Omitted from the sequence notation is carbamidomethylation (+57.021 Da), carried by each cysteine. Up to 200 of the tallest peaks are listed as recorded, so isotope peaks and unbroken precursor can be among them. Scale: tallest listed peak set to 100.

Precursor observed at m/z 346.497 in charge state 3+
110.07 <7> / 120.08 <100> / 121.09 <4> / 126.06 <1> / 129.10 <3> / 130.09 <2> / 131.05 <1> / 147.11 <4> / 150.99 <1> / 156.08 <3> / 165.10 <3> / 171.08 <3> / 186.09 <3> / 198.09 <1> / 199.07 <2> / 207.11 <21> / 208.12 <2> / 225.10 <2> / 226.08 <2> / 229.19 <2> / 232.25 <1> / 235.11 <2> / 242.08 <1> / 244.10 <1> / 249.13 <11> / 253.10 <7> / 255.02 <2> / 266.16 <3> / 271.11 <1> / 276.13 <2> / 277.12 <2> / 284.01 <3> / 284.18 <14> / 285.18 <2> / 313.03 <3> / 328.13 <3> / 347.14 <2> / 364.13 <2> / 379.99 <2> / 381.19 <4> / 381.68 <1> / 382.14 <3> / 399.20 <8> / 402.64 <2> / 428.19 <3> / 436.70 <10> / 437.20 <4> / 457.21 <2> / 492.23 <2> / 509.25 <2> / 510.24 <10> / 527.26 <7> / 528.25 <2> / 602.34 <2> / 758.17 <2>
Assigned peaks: 110.07 is imm(H), 120.08 is imm(F), 121.09 is imm(F) 13C, 129.10 is y1-H2O+, 130.09 is y1-NH3+, 147.11 is y1+, 207.11 is SF-CO internal, 208.12 is SF-CO internal 13C, 225.10 is DH-CO internal, 235.11 is SF internal, 244.10 is QD internal, 249.13 is a2+, 253.10 is DH internal, 266.16 is y2-H2O+, 277.12 is b2+, 284.18 is y2+, 285.18 is y2+ 13C, 381.19 is y3-H2O+, 399.20 is y3+, 436.70 is y7-H2O++, 437.20 is y7-H2O++ 13C, 509.25 is y4-H2O+, 510.24 is y4-NH3+, 527.26 is y4+
Likeliest peptide: FQ(+0.98)SFQDHK (confidence 0.99)
Modifications: deamidation on Q2
Chemical formula: C47H64N12O15
Share of listed intensity explained: 79%
Cleavages seen: 5 of 7
From protein: Protein FRG1 (FRG1, Q14331)
Order not shown by the fragments: F1-Q2, S3-F4

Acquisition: The material is from Homo sapiens. The digestion used trypsin. Fragmented by HCD.